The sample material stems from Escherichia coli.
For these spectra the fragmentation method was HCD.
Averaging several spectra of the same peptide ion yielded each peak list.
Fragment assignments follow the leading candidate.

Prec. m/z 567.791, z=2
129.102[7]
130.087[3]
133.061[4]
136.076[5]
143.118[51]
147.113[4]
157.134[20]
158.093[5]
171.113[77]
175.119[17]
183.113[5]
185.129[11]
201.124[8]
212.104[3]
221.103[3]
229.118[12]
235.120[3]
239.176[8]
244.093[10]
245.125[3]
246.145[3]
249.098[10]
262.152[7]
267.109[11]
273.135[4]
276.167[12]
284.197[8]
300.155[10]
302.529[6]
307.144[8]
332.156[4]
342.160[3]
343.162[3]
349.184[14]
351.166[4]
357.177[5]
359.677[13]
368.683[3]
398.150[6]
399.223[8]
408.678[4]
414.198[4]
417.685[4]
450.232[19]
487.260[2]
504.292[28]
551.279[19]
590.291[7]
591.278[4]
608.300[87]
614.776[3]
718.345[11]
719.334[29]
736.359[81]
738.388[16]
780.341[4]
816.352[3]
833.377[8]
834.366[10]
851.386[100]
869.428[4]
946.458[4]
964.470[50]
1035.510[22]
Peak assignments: 175.119 = y1, 262.152 = y2, 349.184 = y3, 450.232 = y4, 551.279 = y5, 608.300 = y6, 736.359 = y7, 368.683 = y7++, 851.386 = y8, 964.470 = y9, 1035.510 = y10, 171.113 = b2, 284.197 = b3, 399.223 = b4, 158.093 = y1-NH3, 245.125 = y2-NH3, 332.156 = y3-NH3, 590.291 = y6-H2O, 591.278 = y6-NH3, 718.345 = y7-H2O, 719.334 = y7-NH3, 359.677 = y7-H2O++, 833.377 = y8-H2O, 834.366 = y8-NH3, 417.685 = y8-NH3++, 946.458 = y9-H2O, 143.118 = a2, 157.134 = int(AL-CO), 185.129 = int(AL), 201.124 = int(LD-CO), 229.118 = int(LD), 244.093 = int(DQ), 300.155 = int(ALD), 357.177 = int(LDQ), 414.198 = int(LDQG)
Matches: {"VALDQGTTSSR": 0.99}
Mods: none; Elemental formula: C45H79N15O19; Intensity explained: 80%; Order not fixed by the main ion series: none